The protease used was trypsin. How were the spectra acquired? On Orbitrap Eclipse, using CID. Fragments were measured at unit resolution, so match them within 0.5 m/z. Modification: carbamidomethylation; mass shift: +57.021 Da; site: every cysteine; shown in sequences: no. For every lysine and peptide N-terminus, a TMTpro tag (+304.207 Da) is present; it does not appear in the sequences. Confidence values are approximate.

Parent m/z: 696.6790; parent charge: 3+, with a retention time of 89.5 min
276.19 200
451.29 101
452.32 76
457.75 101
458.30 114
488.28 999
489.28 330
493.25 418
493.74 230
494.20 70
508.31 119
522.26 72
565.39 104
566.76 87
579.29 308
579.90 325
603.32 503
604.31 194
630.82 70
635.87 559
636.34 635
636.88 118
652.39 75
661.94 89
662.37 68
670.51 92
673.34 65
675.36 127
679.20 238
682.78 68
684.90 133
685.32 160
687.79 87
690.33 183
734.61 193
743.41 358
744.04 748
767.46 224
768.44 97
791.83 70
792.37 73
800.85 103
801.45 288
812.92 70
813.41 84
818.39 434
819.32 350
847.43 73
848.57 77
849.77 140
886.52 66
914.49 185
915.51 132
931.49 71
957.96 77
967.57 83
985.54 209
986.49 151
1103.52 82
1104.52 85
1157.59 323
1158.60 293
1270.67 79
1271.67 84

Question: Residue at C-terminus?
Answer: R (arginine).

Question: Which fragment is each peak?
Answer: y2+ (276.19), b1+ (452.32), y4+ (488.28), y4+ M+1 (489.28), b6++ (493.25), b2+ (565.39), b8++ (579.29), y5+ (603.32), y5+ M+1 (604.31), b9++ (635.87), b3+ (652.39), y6-NH3+ (673.34), y6+ (690.33), b11-H2O++ (734.61), b11++ (743.41), b4+ (767.46), b4+ M+1 (768.44), b12-H2O++ (791.83), b12++ (800.85), y7+ (818.39), b13++ (849.77), a5+ (886.52), b5+ (914.49), b5+ M+1 (915.51), y8+ (931.49), b15++ (957.96), b6-H2O+ (967.57), b6+ (985.54), b6+ M+1 (986.49), y10+ (1103.52), b8+ (1157.59), b8+ M+1 (1158.60), b9+ (1270.67)

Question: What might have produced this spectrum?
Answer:
#1 FLSDFAGDLQSDPDTR - high

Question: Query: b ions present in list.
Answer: b1, b2, b3, b4, b5, b6, b8, b9, b11, b12, b13 and b15.

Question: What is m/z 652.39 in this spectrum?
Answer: The ion at m/z 652.39 is b3+, corresponding to the first 3 residues (FLS), charge 1+.